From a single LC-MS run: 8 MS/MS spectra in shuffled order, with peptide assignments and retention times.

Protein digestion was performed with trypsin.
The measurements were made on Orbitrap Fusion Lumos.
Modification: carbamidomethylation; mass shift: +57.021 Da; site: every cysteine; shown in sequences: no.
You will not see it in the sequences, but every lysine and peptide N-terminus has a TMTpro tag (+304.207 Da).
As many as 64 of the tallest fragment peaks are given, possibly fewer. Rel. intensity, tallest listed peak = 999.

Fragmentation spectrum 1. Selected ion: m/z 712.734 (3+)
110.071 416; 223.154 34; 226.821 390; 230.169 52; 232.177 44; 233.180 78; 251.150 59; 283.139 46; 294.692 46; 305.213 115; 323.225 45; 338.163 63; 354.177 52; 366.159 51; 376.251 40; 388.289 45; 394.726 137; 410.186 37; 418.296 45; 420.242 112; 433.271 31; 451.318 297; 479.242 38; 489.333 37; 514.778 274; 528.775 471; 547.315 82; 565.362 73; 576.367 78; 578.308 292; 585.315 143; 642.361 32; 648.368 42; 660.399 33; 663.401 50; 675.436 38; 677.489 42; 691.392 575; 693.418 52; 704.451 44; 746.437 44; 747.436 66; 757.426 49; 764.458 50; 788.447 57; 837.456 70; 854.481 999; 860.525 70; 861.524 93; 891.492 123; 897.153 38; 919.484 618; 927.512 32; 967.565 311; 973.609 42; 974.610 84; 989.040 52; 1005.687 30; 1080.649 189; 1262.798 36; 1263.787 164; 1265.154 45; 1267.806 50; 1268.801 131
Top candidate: SGEIPMHLLPGQAVNLR
Match confidence: 99%
Fragment annotation:
110.071 416 <Imm-H>; 223.154 34 <int(HL-CO)>; 226.821 390 <?>; 230.169 52 <?>; 232.177 44 <?>; 233.180 78 <?>; 251.150 59 <int(HL)>; 283.139 46 <int(PGQ)>; 294.692 46 <?>; 305.213 115 <whole tag>; 323.225 45 <?>; 338.163 63 <?>; 354.177 52 <int(PGQA)>; 366.159 51 <int(PMH)>; 376.251 40 <?>; 388.289 45 <?>; 394.726 137 <?>; 410.186 37 <?>; 418.296 45 <?>; 420.242 112 <?>; 433.271 31 <?>; 451.318 297 <?>; 479.242 38 <int(IPMH)>; 489.333 37 <?>; 514.778 274 <?>; 528.775 471 <b7²⁺>; 547.315 82 <?>; 565.362 73 <?>; 576.367 78 <?>; 578.308 292 <b3>; 585.315 143 <b8²⁺>; 642.361 32 <?>; 648.368 42 <?>; 660.399 33 <?>; 663.401 50 <a4>; 675.436 38 <?>; 677.489 42 <?>; 691.392 575 <b4>; 693.418 52 <?>; 704.451 44 <?>; 746.437 44 <?>; 747.436 66 <?>; 757.426 49 <y7>; 764.458 50 <?>; 788.447 57 <b5>; 837.456 70 <y8-NH3>; 854.481 999 <y8>; 860.525 70 <?>; 861.524 93 <?>; 891.492 123 <a6>; 897.153 38 <?>; 919.484 618 <b6>; 927.512 32 <?>; 967.565 311 <y9>; 973.609 42 <?>; 974.610 84 <?>; 989.040 52 <?>; 1005.687 30 <?>; 1080.649 189 <y10>; 1262.798 36 <?>; 1263.787 164 <?>; 1265.154 45 <?>; 1267.806 50 <?>; 1268.801 131 <?>
Recorded at 73.6 min

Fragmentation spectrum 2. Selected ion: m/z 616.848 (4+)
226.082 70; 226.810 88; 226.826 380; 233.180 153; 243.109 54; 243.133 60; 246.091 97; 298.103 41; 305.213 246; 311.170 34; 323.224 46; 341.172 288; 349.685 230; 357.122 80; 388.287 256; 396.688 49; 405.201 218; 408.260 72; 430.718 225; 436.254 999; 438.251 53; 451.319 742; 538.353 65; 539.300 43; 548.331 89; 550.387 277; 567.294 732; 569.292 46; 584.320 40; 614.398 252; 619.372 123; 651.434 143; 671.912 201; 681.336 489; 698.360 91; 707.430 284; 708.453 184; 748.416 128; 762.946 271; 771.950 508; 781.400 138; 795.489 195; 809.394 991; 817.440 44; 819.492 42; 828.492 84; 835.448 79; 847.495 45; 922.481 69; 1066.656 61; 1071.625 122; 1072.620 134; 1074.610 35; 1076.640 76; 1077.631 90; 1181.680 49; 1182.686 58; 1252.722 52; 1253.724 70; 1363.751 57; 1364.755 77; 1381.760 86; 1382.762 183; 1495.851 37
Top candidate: MMNQIEADKSGTVK
Match confidence: 99%
Fragment annotation:
226.082 70 <?>; 226.810 88 <?>; 226.826 380 <?>; 233.180 153 <?>; 243.109 54 <int(NQ)>; 243.133 60 <int(IE)>; 246.091 97 <int(MN)>; 298.103 41 <?>; 305.213 246 <whole tag>; 311.170 34 <?>; 323.224 46 <?>; 341.172 288 <?>; 349.685 230 <?>; 357.122 80 <?>; 388.287 256 <?>; 396.688 49 <?>; 405.201 218 <?>; 408.260 72 <a1>; 430.718 225 <?>; 436.254 999 <b1>; 438.251 53 <?>; 451.319 742 <y1>; 538.353 65 <?>; 539.300 43 <a2>; 548.331 89 <int(DK)>; 550.387 277 <y2>; 567.294 732 <b2>; 569.292 46 <?>; 584.320 40 <?>; 614.398 252 <y6²⁺>; 619.372 123 <int(ADK)>; 651.434 143 <y3>; 671.912 201 <y7²⁺>; 681.336 489 <b3>; 698.360 91 <?>; 707.430 284 <y8²⁺>; 708.453 184 <y4>; 748.416 128 <int(EADK)>; 762.946 271 <y9-H2O²⁺>; 771.950 508 <y9²⁺>; 781.400 138 <a4>; 795.489 195 <y5>; 809.394 991 <b4>; 817.440 44 <?>; 819.492 42 <y10-H2O²⁺>; 828.492 84 <y10²⁺>; 835.448 79 <b9²⁺>; 847.495 45 <?>; 922.481 69 <b5>; 1066.656 61 <?>; 1071.625 122 <?>; 1072.620 134 <?>; 1074.610 35 <?>; 1076.640 76 <?>; 1077.631 90 <?>; 1181.680 49 <?>; 1182.686 58 <?>; 1252.722 52 <?>; 1253.724 70 <?>; 1363.751 57 <?>; 1364.755 77 <?>; 1381.760 86 <?>; 1382.762 183 <?>; 1495.851 37 <?>
Recorded at 62.7 min

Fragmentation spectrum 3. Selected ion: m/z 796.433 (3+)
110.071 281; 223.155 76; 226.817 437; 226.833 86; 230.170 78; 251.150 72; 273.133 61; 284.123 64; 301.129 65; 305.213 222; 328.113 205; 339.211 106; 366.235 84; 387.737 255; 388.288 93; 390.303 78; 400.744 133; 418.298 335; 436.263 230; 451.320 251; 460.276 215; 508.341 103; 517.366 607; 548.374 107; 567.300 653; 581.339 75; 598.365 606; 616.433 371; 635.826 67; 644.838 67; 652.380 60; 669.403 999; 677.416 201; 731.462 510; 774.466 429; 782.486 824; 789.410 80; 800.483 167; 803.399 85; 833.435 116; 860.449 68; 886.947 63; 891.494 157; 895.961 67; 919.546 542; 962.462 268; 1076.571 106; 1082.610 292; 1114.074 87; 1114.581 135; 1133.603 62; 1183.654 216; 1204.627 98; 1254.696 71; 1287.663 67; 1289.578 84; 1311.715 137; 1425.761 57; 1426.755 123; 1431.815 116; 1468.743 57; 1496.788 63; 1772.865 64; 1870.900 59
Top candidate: IVVDCANGATYHIAPNVLR
Match confidence: 99%
Fragment annotation:
110.071 281 <Imm-H>; 223.155 76 <int(HI-CO)>; 226.817 437 <?>; 226.833 86 <?>; 230.170 78 <?>; 251.150 72 <int(HI)>; 273.133 61 <int(YH-CO)>; 284.123 64 <?>; 301.129 65 <int(YH)>; 305.213 222 <whole tag>; 328.113 205 <?>; 339.211 106 <?>; 366.235 84 <?>; 387.737 255 <?>; 388.288 93 <?>; 390.303 78 <a1>; 400.744 133 <?>; 418.298 335 <b1>; 436.263 230 <?>; 451.320 251 <?>; 460.276 215 <y8²⁺>; 508.341 103 <?>; 517.366 607 <b2>; 548.374 107 <?>; 567.300 653 <?>; 581.339 75 <y5-NH3>; 598.365 606 <y5>; 616.433 371 <b3>; 635.826 67 <?>; 644.838 67 <?>; 652.380 60 <y6-NH3>; 669.403 999 <y6>; 677.416 201 <?>; 731.462 510 <b4>; 774.466 429 <?>; 782.486 824 <y7>; 789.410 80 <?>; 800.483 167 <?>; 803.399 85 <b12²⁺>; 833.435 116 <?>; 860.449 68 <?>; 886.947 63 <b14-NH3²⁺>; 891.494 157 <b5>; 895.961 67 <?>; 919.546 542 <y8>; 962.462 268 <?>; 1076.571 106 <b7>; 1082.610 292 <y9>; 1114.074 87 <?>; 1114.581 135 <?>; 1133.603 62 <b8>; 1183.654 216 <y10>; 1204.627 98 <b9>; 1254.696 71 <y11>; 1287.663 67 <b10-H2O>; 1289.578 84 <?>; 1311.715 137 <y12>; 1425.761 57 <y13>; 1426.755 123 <?>; 1431.815 116 <?>; 1468.743 57 <b11>; 1496.788 63 <y14>; 1772.865 64 <?>; 1870.900 59 <?>
Recorded at 69.9 min

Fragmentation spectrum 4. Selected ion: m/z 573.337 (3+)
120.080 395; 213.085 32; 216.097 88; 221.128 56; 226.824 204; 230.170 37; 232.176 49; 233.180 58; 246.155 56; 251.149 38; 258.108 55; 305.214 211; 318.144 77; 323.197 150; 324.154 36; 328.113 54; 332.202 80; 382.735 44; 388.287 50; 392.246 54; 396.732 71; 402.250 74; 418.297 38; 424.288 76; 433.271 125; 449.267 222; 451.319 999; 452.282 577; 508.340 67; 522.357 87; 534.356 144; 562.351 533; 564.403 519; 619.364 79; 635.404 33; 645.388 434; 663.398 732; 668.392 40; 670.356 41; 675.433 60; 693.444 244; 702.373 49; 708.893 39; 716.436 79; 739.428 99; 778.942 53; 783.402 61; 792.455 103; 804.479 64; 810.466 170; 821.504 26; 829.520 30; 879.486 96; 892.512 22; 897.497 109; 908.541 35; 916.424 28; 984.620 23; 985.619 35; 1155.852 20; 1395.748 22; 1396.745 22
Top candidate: SGITFSQELK
Match confidence: 99%
Fragment annotation:
120.080 395 <Imm-F>; 213.085 32 <?>; 216.097 88 <int(SQ)>; 221.128 56 <?>; 226.824 204 <?>; 230.170 37 <?>; 232.176 49 <?>; 233.180 58 <?>; 246.155 56 <?>; 251.149 38 <?>; 258.108 55 <int(QE)>; 305.214 211 <whole tag>; 318.144 77 <?>; 323.197 150 <?>; 324.154 36 <?>; 328.113 54 <?>; 332.202 80 <?>; 382.735 44 <?>; 388.287 50 <?>; 392.246 54 <b1>; 396.732 71 <?>; 402.250 74 <y4-H2O²⁺>; 418.297 38 <?>; 424.288 76 <?>; 433.271 125 <?>; 449.267 222 <b2>; 451.319 999 <y1>; 452.282 577 <?>; 508.340 67 <?>; 522.357 87 <?>; 534.356 144 <a3>; 562.351 533 <b3>; 564.403 519 <y2>; 619.364 79 <?>; 635.404 33 <a4>; 645.388 434 <b4-H2O>; 663.398 732 <b4>; 668.392 40 <?>; 670.356 41 <?>; 675.433 60 <y3-H2O>; 693.444 244 <y3>; 702.373 49 <?>; 708.893 39 <?>; 716.436 79 <?>; 739.428 99 <?>; 778.942 53 <?>; 783.402 61 <?>; 792.455 103 <b5-H2O>; 804.479 64 <y4-NH3>; 810.466 170 <b5>; 821.504 26 <y4>; 829.520 30 <?>; 879.486 96 <b6-H2O>; 892.512 22 <?>; 897.497 109 <b6>; 908.541 35 <y5>; 916.424 28 <?>; 984.620 23 <?>; 985.619 35 <?>; 1155.852 20 <?>; 1395.748 22 <?>; 1396.745 22 <?>
Recorded at 67.1 min

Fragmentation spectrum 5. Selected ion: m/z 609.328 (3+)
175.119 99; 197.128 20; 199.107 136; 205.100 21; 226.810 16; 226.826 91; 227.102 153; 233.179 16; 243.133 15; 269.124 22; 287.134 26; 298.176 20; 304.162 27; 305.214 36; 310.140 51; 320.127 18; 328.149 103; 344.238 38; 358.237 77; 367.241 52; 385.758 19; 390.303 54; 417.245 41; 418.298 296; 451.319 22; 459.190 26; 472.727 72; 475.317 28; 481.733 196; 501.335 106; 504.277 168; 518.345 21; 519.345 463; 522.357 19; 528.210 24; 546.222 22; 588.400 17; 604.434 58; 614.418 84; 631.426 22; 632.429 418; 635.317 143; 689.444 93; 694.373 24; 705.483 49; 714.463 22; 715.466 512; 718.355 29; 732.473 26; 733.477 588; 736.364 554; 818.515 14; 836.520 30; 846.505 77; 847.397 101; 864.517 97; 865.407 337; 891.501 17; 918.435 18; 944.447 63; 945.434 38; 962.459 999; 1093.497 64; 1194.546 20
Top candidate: LTLTMPETMSIER
Match confidence: 99%
Fragment annotation:
175.119 99 <y1>; 197.128 20 <?>; 199.107 136 <int(PE-CO)>; 205.100 21 <?>; 226.810 16 <?>; 226.826 91 <?>; 227.102 153 <int(PE)>; 233.179 16 <?>; 243.133 15 <int(IE)>; 269.124 22 <?>; 287.134 26 <y2-NH3>; 298.176 20 <?>; 304.162 27 <y2>; 305.214 36 <whole tag>; 310.140 51 <int(PET-H2O)>; 320.127 18 <int(TMS)>; 328.149 103 <int(PET)>; 344.238 38 <?>; 358.237 77 <?>; 367.241 52 <?>; 385.758 19 <?>; 390.303 54 <a1>; 417.245 41 <y3>; 418.298 296 <b1>; 451.319 22 <?>; 459.190 26 <int(TMPE)>; 472.727 72 <y8-H2O²⁺>; 475.317 28 <?>; 481.733 196 <y8²⁺>; 501.335 106 <b2-H2O>; 504.277 168 <y4>; 518.345 21 <?>; 519.345 463 <b2>; 522.357 19 <?>; 528.210 24 <?>; 546.222 22 <int(PETMS)>; 588.400 17 <?>; 604.434 58 <a3>; 614.418 84 <b3-H2O>; 631.426 22 <?>; 632.429 418 <b3>; 635.317 143 <y5>; 689.444 93 <?>; 694.373 24 <?>; 705.483 49 <a4>; 714.463 22 <?>; 715.466 512 <b4-H2O>; 718.355 29 <y6-H2O>; 732.473 26 <?>; 733.477 588 <b4>; 736.364 554 <y6>; 818.515 14 <?>; 836.520 30 <a5>; 846.505 77 <b5-H2O>; 847.397 101 <y7-H2O>; 864.517 97 <b5>; 865.407 337 <y7>; 891.501 17 <?>; 918.435 18 <?>; 944.447 63 <y8-H2O>; 945.434 38 <y8-NH3>; 962.459 999 <y8>; 1093.497 64 <y9>; 1194.546 20 <y10>
Recorded at 81.1 min

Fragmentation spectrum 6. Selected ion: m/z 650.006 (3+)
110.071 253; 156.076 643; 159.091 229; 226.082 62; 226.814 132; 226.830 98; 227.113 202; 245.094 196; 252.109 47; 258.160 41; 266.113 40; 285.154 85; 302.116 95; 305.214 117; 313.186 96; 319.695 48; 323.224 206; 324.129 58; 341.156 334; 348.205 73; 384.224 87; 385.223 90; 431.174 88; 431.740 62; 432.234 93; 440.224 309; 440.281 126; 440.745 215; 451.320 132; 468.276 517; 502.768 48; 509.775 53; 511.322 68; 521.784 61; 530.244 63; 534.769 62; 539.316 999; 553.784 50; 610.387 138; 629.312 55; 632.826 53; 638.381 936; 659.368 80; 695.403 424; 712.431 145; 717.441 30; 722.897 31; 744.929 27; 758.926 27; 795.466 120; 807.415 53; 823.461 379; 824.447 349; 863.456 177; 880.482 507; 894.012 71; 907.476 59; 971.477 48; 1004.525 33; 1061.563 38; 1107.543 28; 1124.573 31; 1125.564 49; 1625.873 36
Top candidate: YAVGQGPM(+15.99)WVVVNAH
Match confidence: 99%
Fragment annotation:
110.071 253 <Imm-H>; 156.076 643 <y1>; 159.091 229 <Imm-W>; 226.082 62 <?>; 226.814 132 <?>; 226.830 98 <?>; 227.113 202 <y2>; 245.094 196 <int(PM(+15.99))>; 252.109 47 <?>; 258.160 41 <?>; 266.113 40 <?>; 285.154 85 <int(VGQ)>; 302.116 95 <int(GPM(+15.99))>; 305.214 117 <whole tag>; 313.186 96 <int(VVN)>; 319.695 48 <?>; 323.224 206 <?>; 324.129 58 <y3-NH3>; 341.156 334 <y3>; 348.205 73 <?>; 384.224 87 <int(VVNA)>; 385.223 90 <int(WVV)>; 431.174 88 <int(PM(+15.99)W)>; 431.740 62 <?>; 432.234 93 <?>; 440.224 309 <y4>; 440.281 126 <a1>; 440.745 215 <?>; 451.320 132 <?>; 468.276 517 <b1>; 502.768 48 <y9-CH4SO²⁺>; 509.775 53 <?>; 511.322 68 <a2>; 521.784 61 <?>; 530.244 63 <int(PM(+15.99)WV)>; 534.769 62 <y9²⁺>; 539.316 999 <b2>; 553.784 50 <?>; 610.387 138 <a3>; 629.312 55 <int(PM(+15.99)WVV)>; 632.826 53 <?>; 638.381 936 <b3>; 659.368 80 <?>; 695.403 424 <b4>; 712.431 145 <?>; 717.441 30 <?>; 722.897 31 <?>; 744.929 27 <?>; 758.926 27 <?>; 795.466 120 <a5>; 807.415 53 <y7-NH3>; 823.461 379 <b5>; 824.447 349 <y7>; 863.456 177 <b6-NH3>; 880.482 507 <b6>; 894.012 71 <?>; 907.476 59 <y8-CH4SO>; 971.477 48 <y8>; 1004.525 33 <y9-CH4SO>; 1061.563 38 <?>; 1107.543 28 <b8-NH3>; 1124.573 31 <b8>; 1125.564 49 <?>; 1625.873 36 <?>
Recorded at 70.5 min

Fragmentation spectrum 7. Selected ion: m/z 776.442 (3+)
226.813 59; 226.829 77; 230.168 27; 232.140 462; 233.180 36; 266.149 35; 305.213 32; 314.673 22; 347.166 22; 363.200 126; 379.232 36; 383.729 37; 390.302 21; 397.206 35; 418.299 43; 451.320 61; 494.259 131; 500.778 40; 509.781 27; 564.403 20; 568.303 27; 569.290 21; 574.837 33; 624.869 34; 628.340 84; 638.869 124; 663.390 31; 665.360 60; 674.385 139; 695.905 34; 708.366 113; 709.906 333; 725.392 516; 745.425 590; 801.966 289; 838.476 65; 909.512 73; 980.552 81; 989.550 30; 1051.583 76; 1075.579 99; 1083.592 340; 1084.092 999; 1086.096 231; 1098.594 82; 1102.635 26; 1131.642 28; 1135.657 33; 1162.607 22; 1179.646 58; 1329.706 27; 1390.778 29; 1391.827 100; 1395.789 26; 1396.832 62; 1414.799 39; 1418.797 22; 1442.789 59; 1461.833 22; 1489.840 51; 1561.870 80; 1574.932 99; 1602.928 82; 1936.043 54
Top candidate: GFTRPTAIQAAAIPPALDGR
Match confidence: 99%
Fragment annotation:
226.813 59 <?>; 226.829 77 <?>; 230.168 27 <?>; 232.140 462 <y2>; 233.180 36 <?>; 266.149 35 <y5²⁺>; 305.213 32 <whole tag>; 314.673 22 <y6²⁺>; 347.166 22 <y3>; 363.200 126 <y7²⁺>; 379.232 36 <int(AIPP)>; 383.729 37 <b4²⁺>; 390.302 21 <?>; 397.206 35 <int(PALD)>; 418.299 43 <?>; 451.320 61 <?>; 494.259 131 <int(PPALD)>; 500.778 40 <?>; 509.781 27 <b7-NH3²⁺>; 564.403 20 <?>; 568.303 27 <?>; 569.290 21 <?>; 574.837 33 <b8²⁺>; 624.869 34 <?>; 628.340 84 <y6>; 638.869 124 <b9²⁺>; 663.390 31 <?>; 665.360 60 <?>; 674.385 139 <b10²⁺>; 695.905 34 <?>; 708.366 113 <y7-NH3>; 709.906 333 <b11²⁺>; 725.392 516 <y7>; 745.425 590 <b12²⁺>; 801.966 289 <b13²⁺>; 838.476 65 <y8>; 909.512 73 <y9>; 980.552 81 <y10>; 989.550 30 <?>; 1051.583 76 <y11>; 1075.579 99 <?>; 1083.592 340 <?>; 1084.092 999 <?>; 1086.096 231 <?>; 1098.594 82 <?>; 1102.635 26 <?>; 1131.642 28 <b8-NH3>; 1135.657 33 <?>; 1162.607 22 <?>; 1179.646 58 <y12>; 1329.706 27 <?>; 1390.778 29 <?>; 1391.827 100 <?>; 1395.789 26 <?>; 1396.832 62 <?>; 1414.799 39 <?>; 1418.797 22 <b11>; 1442.789 59 <?>; 1461.833 22 <?>; 1489.840 51 <b12>; 1561.870 80 <y16>; 1574.932 99 <a13>; 1602.928 82 <b13>; 1936.043 54 <?>
Recorded at 69.8 min

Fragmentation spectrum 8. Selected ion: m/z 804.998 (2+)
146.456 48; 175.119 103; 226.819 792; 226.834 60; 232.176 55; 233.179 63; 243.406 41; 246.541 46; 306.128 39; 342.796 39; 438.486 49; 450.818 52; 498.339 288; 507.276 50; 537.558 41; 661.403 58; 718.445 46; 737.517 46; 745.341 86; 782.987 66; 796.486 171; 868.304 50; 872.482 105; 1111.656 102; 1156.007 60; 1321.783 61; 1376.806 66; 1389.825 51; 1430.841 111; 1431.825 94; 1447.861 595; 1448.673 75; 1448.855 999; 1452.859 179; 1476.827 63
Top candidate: KSGTEPLIR
Match confidence: 95%
Fragment annotation:
146.456 48 <?>; 175.119 103 <y1>; 226.819 792 <?>; 226.834 60 <?>; 232.176 55 <?>; 233.179 63 <?>; 243.406 41 <?>; 246.541 46 <?>; 306.128 39 <?>; 342.796 39 <?>; 438.486 49 <?>; 450.818 52 <?>; 498.339 288 <y4>; 507.276 50 <?>; 537.558 41 <?>; 661.403 58 <b7²⁺>; 718.445 46 <?>; 737.517 46 <b1>; 745.341 86 <?>; 782.987 66 <?>; 796.486 171 <precursor-NH3²⁺>; 868.304 50 <?>; 872.482 105 <y8>; 1111.656 102 <b5>; 1156.007 60 <?>; 1321.783 61 <b7>; 1376.806 66 <?>; 1389.825 51 <?>; 1430.841 111 <?>; 1431.825 94 <?>; 1447.861 595 <?>; 1448.673 75 <?>; 1448.855 999 <?>; 1452.859 179 <?>; 1476.827 63 <?>
Recorded at 46.6 min